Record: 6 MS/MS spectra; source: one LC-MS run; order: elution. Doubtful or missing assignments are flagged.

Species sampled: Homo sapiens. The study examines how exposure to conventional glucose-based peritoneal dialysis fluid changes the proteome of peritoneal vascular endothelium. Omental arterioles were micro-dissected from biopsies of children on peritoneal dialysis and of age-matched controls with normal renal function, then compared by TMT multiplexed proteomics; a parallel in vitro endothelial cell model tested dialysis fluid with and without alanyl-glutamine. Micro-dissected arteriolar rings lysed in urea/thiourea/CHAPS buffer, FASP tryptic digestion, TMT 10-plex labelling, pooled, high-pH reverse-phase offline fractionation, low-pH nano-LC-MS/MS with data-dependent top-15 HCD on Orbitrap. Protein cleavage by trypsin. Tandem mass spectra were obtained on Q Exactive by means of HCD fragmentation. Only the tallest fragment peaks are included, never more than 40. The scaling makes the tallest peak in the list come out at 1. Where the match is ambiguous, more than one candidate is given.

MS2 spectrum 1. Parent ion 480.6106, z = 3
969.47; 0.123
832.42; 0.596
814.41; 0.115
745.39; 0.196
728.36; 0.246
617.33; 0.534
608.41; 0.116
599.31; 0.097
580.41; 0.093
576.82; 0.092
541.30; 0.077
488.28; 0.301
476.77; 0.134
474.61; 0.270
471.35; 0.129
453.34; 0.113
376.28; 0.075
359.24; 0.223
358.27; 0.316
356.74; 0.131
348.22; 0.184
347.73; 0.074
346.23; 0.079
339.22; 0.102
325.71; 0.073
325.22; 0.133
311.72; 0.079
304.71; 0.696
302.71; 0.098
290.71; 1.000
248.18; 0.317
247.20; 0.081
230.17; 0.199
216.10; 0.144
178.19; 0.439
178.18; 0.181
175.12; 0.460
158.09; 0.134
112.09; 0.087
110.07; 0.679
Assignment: [TMT6plex]-KIHSQEEALR
ID confidence: 0.95
Calculated mass: 1438.8095 Da
Error: +0.3 ppm
Matched intensity: 70%
Measured neutral mass: 1438.810 Da
Assigned peaks:
110.07	immonium H
112.09	immonium R-NH3
158.09	y1-NH3
175.12	y1
216.10	internal SQ
230.17	cleaved tag
304.71	b3²⁺
339.22	b4-H2O²⁺
348.22	b4²⁺
358.27	b1
359.24	y3
453.34	b2-H2O
471.35	b2
474.61	precursor-H2O³⁺
476.77	b6²⁺
488.28	y4
541.30	b7²⁺
576.82	b8²⁺
580.41	a3
599.31	y5-H2O
608.41	b3
617.33	y5
728.36	y6-NH3
745.39	y6
814.41	y7-H2O
832.42	y7
969.47	y8

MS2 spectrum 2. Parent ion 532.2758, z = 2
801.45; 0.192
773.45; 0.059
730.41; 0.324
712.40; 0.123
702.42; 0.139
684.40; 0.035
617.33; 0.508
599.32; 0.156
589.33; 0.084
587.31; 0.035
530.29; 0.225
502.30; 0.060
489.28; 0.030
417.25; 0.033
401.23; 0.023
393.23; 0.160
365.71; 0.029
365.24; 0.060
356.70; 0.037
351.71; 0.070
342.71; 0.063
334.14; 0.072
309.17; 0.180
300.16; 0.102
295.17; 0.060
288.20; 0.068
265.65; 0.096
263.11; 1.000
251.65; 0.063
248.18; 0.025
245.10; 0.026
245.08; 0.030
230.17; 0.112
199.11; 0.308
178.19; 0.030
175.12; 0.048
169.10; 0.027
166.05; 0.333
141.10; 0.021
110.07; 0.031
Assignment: [TMT6plex]-YHSLAPM[Oxidation]
ID confidence: 0.98
Calculated mass: 1062.5371 Da
Error: -0.1 ppm
Matched intensity: 81%
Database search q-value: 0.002
Measured neutral mass: 1062.537 Da
Assigned peaks:
110.07	immonium H
141.10	internal AP-CO
166.05	y1
169.10	internal AP
199.11	y2-CH4SO
230.17	cleaved tag
245.10	y2-H2O
263.11	y2
334.14	y3
356.70	b4-H2O²⁺
365.24	a1
365.71	b4²⁺
393.23	b1
401.23	b5²⁺
502.30	a2
530.29	b2
589.33	a3
599.32	b3-H2O
617.33	b3
702.42	a4
712.40	b4-H2O
730.41	b4
773.45	a5
801.45	b5

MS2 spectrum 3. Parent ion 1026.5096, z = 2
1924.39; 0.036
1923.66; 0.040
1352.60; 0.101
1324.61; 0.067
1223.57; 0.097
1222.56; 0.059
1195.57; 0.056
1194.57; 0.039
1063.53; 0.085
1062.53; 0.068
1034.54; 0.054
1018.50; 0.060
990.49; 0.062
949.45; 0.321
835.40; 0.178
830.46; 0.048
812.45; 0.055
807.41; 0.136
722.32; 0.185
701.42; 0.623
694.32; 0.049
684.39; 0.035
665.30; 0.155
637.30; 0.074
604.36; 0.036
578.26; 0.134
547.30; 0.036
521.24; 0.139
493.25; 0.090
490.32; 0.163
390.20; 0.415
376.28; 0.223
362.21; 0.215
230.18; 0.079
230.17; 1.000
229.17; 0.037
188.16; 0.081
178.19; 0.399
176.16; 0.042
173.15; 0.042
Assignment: [TMT6plex]-C[Carbamidomethyl]MGSGLNLC[Carbamidomethyl]EPNNK[TMT6plex]
ID confidence: 0.99
Calculated mass: 2051.0004 Da
Error: +2.1 ppm
Matched intensity: 81%
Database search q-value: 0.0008
Measured neutral mass: 2051.005 Da
Assigned peaks:
230.17	cleaved tag
362.21	a1
376.28	y1
390.20	b1
490.32	y2
493.25	a2
521.24	b2
578.26	b3
604.36	y3
637.30	a4
665.30	b4
684.39	y4-NH3
694.32	a5
701.42	y4
722.32	b5
807.41	a6
812.45	y5-H2O
830.46	y5
835.40	b6
949.45	b7
990.49	y6
1034.54	a8
1062.53	b8
1063.53	b8 13C
1194.57	a9
1195.57	a9 13C
1222.56	b9

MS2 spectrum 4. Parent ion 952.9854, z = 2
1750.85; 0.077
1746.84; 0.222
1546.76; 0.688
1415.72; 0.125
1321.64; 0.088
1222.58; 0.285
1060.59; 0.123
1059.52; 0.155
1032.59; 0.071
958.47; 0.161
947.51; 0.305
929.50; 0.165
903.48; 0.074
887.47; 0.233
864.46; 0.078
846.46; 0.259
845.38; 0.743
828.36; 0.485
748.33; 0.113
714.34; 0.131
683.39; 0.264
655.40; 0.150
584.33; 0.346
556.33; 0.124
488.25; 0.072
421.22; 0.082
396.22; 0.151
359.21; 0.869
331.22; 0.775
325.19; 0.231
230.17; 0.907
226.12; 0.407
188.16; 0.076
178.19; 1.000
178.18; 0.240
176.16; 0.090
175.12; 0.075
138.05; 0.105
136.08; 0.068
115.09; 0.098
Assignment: [TMT6plex]-EPQVYTLPPSREEM
ID confidence: 0.99
Calculated mass: 1903.9553 Da
Error: +0.5 ppm
Matched intensity: 73%
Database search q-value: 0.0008
Measured neutral mass: 1903.956 Da
Assigned peaks:
136.08	immonium Y
226.12	internal PQ
230.17	cleaved tag
325.19	internal PQV
331.22	a1
359.21	b1
488.25	internal PQVY
556.33	a3
584.33	b3
655.40	a4
683.39	b4
748.33	y6
828.36	y7-NH3
845.38	y7
846.46	b5
929.50	b6-H2O
947.51	b6
958.47	y8
1032.59	a7
1059.52	y9
1060.59	b7
1222.58	y10
1321.64	y11
1546.76	y13

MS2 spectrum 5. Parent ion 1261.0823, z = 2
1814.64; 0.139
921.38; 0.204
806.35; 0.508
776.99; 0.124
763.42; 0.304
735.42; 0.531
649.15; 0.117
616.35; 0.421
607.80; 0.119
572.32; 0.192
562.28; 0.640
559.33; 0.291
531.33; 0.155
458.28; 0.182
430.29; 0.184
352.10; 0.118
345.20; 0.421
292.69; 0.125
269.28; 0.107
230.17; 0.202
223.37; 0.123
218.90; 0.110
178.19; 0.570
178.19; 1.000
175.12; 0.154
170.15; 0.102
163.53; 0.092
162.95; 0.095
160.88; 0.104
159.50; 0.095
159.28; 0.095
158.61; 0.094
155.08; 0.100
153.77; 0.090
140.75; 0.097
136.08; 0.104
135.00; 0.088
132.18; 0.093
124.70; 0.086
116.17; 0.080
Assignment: [TMT6plex]-DLTGFPGPLNDQDN[Deamidated]EDC[Carbamidomethyl]INR isolated at M+1
ID confidence: 0.80
Runners-up: another sequence or form - 0.20
Measured neutral mass: 2520.150 Da (M+1 peak)
Assigned peaks:
155.08	internal PG
175.12	y1
230.17	cleaved tag
345.20	b1
430.29	a2
458.28	b2
531.33	a3
559.33	b3
562.28	y4
616.35	b4
735.42	a5
763.42	b5
806.35	y6
921.38	y7

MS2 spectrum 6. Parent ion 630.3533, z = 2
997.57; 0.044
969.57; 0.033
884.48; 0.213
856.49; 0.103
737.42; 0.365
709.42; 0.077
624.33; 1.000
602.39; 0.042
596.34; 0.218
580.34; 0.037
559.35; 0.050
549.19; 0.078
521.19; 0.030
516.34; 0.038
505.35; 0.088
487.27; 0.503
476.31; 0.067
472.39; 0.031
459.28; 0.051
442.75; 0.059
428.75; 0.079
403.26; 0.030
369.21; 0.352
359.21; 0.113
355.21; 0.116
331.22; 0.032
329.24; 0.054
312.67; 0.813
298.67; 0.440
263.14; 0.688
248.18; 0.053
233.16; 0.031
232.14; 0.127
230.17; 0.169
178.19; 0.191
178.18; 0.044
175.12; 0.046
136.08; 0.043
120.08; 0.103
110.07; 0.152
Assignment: [TMT6plex]-EQHLFLPF
ID confidence: 0.98
Calculated mass: 1258.6913 Da
Error: +0.6 ppm
Matched intensity: 63%
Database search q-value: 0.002
Measured neutral mass: 1258.692 Da
Assigned peaks:
110.07	immonium H
120.08	immonium F
230.17	cleaved tag
263.14	y2
331.22	a1
359.21	b1
369.21	b4²⁺
442.75	b5²⁺
459.28	a2
487.27	b2
596.34	a3
624.33	b3
709.42	a4
737.42	b4
856.49	a5
884.48	b5
969.57	a6
997.57	b6